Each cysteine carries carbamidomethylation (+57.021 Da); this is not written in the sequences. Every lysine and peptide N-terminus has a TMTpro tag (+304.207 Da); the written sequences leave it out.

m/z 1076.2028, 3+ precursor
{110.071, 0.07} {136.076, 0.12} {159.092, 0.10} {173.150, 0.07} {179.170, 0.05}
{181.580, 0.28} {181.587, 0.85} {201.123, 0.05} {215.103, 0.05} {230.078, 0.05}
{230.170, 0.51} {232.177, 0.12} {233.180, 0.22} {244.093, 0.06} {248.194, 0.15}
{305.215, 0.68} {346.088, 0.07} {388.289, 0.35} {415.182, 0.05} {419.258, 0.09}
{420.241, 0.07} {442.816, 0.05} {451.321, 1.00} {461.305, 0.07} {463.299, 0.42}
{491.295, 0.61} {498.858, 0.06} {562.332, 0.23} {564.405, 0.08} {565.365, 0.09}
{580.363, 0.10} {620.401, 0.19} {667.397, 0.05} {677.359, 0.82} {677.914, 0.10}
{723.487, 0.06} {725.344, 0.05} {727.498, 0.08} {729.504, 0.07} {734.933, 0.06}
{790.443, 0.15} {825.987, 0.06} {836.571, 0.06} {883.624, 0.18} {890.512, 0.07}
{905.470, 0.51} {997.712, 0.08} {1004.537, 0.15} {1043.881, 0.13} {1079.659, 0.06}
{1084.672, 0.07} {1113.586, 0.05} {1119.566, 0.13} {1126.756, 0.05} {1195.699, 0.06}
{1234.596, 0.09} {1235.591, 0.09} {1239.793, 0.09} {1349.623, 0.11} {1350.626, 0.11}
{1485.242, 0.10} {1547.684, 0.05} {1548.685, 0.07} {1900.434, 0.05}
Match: WADIDVDDDES(ph)INDNEIKK - almost certain
Molecular formula: C118[13C]21H220N27[15N]6O51P | Precursor mass error: -1.1 ppm | Explained intensity: 59% | Bonds covered: 15 of 18 | Order taken from the database: E10-I12, N15-E16
Peak annotations:
{110.071, 0.07}(?) {136.076, 0.12}(?) {159.092, 0.10}(Imm-W) {173.150, 0.07}(?) {179.170, 0.05}(?)
{181.580, 0.28}(?) {181.587, 0.85}(?) {201.123, 0.05}(?) {215.103, 0.05}(internal DV) {230.078, 0.05}(internal ND)
{230.170, 0.51}(?) {232.177, 0.12}(?) {233.180, 0.22}(?) {244.093, 0.06}(internal NE) {248.194, 0.15}(?)
{305.215, 0.68}(intact tag) {346.088, 0.07}(internal DDD) {388.289, 0.35}(?) {415.182, 0.05}(internal ADID) {419.258, 0.09}(?)
{420.241, 0.07}(?) {442.816, 0.05}(?) {451.321, 1.00}(y1) {461.305, 0.07}(?) {463.299, 0.42}(a1)
{491.295, 0.61}(b1) {498.858, 0.06}(y3(2+)) {562.332, 0.23}(b2) {564.405, 0.08}(?) {565.365, 0.09}(?)
{580.363, 0.10}(?) {620.401, 0.19}(y5(2+)) {667.397, 0.05}(?) {677.359, 0.82}(b3) {677.914, 0.10}(y6(2+))
{723.487, 0.06}(?) {725.344, 0.05}(?) {727.498, 0.08}(?) {729.504, 0.07}(?) {734.933, 0.06}(y7(2+))
{790.443, 0.15}(b4) {825.987, 0.06}(y9-H3PO4(2+)) {836.571, 0.06}(?) {883.624, 0.18}(y2) {890.512, 0.07}(y10-H3PO4(2+))
{905.470, 0.51}(b5) {997.712, 0.08}(?) {1004.537, 0.15}(b6) {1043.881, 0.13}(?) {1079.659, 0.06}(?)
{1084.672, 0.07}(?) {1113.586, 0.05}(?) {1119.566, 0.13}(b7) {1126.756, 0.05}(?) {1195.699, 0.06}(?)
{1234.596, 0.09}(b8) {1235.591, 0.09}(b8+i) {1239.793, 0.09}(y5) {1349.623, 0.11}(b9) {1350.626, 0.11}(b9+i)
{1485.242, 0.10}(?) {1547.684, 0.05}(b11-H3PO4) {1548.685, 0.07}(b11-H3PO4+i) {1900.434, 0.05}(?)

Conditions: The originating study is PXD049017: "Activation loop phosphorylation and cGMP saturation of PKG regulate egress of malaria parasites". Sample source (organism): Plasmodium falciparum 3D7. Sample conditions: strain: 3D7; material: schizonts; treatment: compound 2 for 2 h then washout for 15 min; extract: phosphopeptides (SMOAC TiO2 and Fe-NTA), high pH reversed-phase fraction; tmt mix: PKG-GFP control, pkg T695A and pkg T695E lines (rapamycin treated), 3 biological x 2 technical replicates; fraction: 4. Digestion protease: trypsin. Precursors were fragmented using HCD; instrument: Orbitrap Eclipse.